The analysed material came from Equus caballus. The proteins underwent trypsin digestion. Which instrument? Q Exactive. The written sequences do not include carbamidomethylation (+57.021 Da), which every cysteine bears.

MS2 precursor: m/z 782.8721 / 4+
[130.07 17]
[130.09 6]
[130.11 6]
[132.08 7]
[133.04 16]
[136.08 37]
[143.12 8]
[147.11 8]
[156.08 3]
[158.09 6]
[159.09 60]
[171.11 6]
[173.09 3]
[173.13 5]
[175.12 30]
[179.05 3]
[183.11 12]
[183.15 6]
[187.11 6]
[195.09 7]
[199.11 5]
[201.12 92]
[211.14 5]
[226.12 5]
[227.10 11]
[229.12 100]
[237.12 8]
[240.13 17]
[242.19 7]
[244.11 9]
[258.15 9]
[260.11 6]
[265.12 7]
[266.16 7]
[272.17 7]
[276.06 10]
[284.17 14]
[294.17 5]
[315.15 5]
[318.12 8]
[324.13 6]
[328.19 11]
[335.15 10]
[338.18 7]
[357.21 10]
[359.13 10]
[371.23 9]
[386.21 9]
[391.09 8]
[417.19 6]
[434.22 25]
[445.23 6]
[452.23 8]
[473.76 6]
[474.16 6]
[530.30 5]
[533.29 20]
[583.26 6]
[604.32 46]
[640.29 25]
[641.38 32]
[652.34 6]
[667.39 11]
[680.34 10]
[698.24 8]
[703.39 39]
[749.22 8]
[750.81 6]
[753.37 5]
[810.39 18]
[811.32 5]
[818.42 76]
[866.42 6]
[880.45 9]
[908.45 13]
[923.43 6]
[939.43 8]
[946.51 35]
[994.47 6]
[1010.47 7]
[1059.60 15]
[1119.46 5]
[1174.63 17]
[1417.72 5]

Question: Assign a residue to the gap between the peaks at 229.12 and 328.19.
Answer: With a residue mass of 99.07, valine (V) matches the gap of 99.07.

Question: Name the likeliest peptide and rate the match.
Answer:
1) VEVEKEGHWGAVCDDGWDIKDVAVVCR | confident

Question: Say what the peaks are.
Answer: imm C(cam) = 133.04, internal-AV-CO = 143.12, y1-NH3 = 158.09, imm W = 159.09, internal-AV = 171.11, y1 = 175.12, internal-GH = 195.09, a2 = 201.12, b2 = 229.12, internal-EK-H2O = 240.13, internal-IK = 242.19, internal-WG = 244.11, internal-EK = 258.15, internal-VC = 260.11, internal-CD = 276.06, internal-WGA = 315.15, y2-NH3 = 318.12, internal-EGH = 324.13, b3 = 328.19, y2 = 335.15, internal-VEK = 357.21, internal-DGW = 359.13, internal-CDD = 391.09, y3-NH3 = 417.19, y3 = 434.22, internal-KEGH = 452.23, y8(2+) = 473.76, internal-DDGW = 474.16, y9(2+) = 530.30, y4 = 533.29, y5 = 604.32, y6 = 703.39, b7-H2O = 753.37, y7 = 818.42, a8 = 880.45, b8 = 908.45, y8 = 946.51, y26(3+) = 1010.47, y9 = 1059.60, y10 = 1174.63, y12 = 1417.72

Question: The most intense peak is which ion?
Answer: m/z 229.12: b2, the first 2 residues (VE), charge 1+.

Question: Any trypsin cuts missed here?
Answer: Count: 2. Location: after K5 and K20.

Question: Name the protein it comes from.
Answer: CD5 molecule like (CD5L, A0A9L0TP99), residues 79 to 105.